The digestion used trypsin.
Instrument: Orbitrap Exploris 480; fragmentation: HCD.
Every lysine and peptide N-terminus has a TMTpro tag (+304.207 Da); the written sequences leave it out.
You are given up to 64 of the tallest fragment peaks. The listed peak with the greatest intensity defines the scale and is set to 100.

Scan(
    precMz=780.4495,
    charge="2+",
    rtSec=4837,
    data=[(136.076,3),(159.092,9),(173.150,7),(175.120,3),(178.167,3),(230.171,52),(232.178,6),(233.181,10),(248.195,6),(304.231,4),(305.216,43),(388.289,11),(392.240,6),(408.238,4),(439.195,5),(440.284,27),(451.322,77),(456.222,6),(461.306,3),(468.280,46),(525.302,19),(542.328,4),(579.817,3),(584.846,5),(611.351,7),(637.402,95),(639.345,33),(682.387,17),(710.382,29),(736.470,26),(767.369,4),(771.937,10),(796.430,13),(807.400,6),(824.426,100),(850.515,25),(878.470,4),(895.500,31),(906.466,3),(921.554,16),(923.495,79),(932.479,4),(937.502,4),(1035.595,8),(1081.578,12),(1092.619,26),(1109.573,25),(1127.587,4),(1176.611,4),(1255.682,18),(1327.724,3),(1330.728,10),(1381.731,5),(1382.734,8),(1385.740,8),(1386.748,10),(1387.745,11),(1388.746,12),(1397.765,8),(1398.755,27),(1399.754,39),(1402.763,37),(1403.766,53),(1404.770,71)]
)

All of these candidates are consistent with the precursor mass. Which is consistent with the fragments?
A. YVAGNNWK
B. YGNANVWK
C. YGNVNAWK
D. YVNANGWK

Candidate B: YGNANVWK. Tally of matched b and y ions: 6 for A, 14 for B, 10 for C and 6 for D.

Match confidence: 0.99
Ions assigned: {"136.076": "immonium Y", "159.092": "immonium W", "305.216": "cleaved tag", "440.284": "a1", "451.322": "y1", "468.280": "b1", "525.302": "b2", "611.351": "a3", "637.402": "y2", "639.345": "b3", "682.387": "a4", "710.382": "b4", "736.470": "y3", "771.937": "precursor-NH3²⁺", "796.430": "a5", "807.400": "b5-NH3", "824.426": "b5", "850.515": "y4", "895.500": "a6", "906.466": "b6-NH3", "921.554": "y5", "923.495": "b6", "1035.595": "y6", "1081.578": "a7", "1092.619": "y7", "1109.573": "b7"}